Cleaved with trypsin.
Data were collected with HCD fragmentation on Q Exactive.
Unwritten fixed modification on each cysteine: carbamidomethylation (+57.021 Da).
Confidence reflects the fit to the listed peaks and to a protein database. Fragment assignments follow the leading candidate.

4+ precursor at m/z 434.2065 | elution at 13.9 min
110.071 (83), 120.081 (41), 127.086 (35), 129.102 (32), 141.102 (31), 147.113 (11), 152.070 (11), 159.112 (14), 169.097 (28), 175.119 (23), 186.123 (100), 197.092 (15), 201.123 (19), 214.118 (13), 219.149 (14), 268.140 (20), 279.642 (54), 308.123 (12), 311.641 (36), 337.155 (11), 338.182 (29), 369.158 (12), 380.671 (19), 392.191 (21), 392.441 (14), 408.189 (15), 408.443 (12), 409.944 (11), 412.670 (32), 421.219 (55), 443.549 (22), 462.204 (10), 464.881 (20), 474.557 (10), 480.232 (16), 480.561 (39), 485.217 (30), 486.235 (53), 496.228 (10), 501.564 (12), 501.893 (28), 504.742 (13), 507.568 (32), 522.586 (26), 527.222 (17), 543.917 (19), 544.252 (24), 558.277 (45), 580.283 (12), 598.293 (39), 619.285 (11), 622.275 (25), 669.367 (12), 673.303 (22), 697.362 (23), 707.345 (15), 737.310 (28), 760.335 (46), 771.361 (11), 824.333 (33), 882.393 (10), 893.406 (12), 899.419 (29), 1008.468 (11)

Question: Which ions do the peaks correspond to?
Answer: [(175.119, "y1"), (338.182, "y2"), (485.217, "y3"), (622.275, "y4"), (311.641, "y4²⁺"), (369.158, "y5²⁺"), (824.333, "y6"), (412.670, "y6²⁺"), (462.204, "y7²⁺"), (464.881, "y11³⁺"), (507.568, "y12³⁺"), (214.118, "b2"), (421.219, "y3-CH4SO"), (558.277, "y4-CH4SO"), (279.642, "y4-CH4SO²⁺"), (673.303, "y5-CH4SO"), (337.155, "y5-CH4SO²⁺"), (760.335, "y6-CH4SO"), (380.671, "y6-CH4SO²⁺"), (197.092, "b2-NH3"), (707.345, "b6-NH3"), (186.123, "a2"), (110.071, "imm(H)")]

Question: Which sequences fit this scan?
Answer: NVQRPESVSDHM(+15.99)YR - high

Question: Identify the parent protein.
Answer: 5'-deoxynucleotidase HDDC2 (HDDC2, Q7Z4H3), residues 39 to 52.

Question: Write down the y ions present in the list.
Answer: y1, y2, y3, y4, y5, y6, y7, y11 and y12.

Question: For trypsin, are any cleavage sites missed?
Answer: None.

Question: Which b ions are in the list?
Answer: b2.